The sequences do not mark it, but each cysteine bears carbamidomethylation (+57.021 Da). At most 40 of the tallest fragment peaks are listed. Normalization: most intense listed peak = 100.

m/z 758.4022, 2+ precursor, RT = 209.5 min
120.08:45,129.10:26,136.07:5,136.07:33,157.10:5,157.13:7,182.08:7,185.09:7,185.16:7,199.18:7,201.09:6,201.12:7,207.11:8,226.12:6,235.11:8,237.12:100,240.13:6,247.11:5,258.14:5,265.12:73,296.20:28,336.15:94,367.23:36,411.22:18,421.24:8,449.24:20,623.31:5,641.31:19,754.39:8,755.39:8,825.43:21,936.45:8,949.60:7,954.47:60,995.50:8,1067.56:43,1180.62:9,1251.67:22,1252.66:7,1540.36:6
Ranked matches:
* TYALIEAITEYTK (0.99)
Modified residues: none
Explained intensity: 71%
Source protein: Diablo IAP-binding mitochondrial protein (DIABLO, Q9NR28)
Protein positions: 93-105
Organism: Homo sapiens
Labelled peaks: {"a(2)": 237.12, "b(3)": 336.15, "b(2)": 265.12, "y(8)": 954.47, "y(9)": 1067.56, "Imm-Y": 136.07, "y(1)-H2O": 129.10, "y(11)": 1251.67, "y(7)": 825.43, "b(4)": 449.24, "y(5)": 641.31, "y(3)": 411.22, "internal YA": 235.11, "internal YA-CO": 207.11, "y(6)": 754.39, "a(4)": 421.24, "internal EA": 201.09, "b(2)-H2O": 247.11}

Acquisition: Derived from Homo sapiens. Sample details: strain: K562; treatment: none (nuclear proteome); extract: nuclear extract, FASP digest; method: label-free, UPS2 spike-in. Fragmentation was carried out by HCD.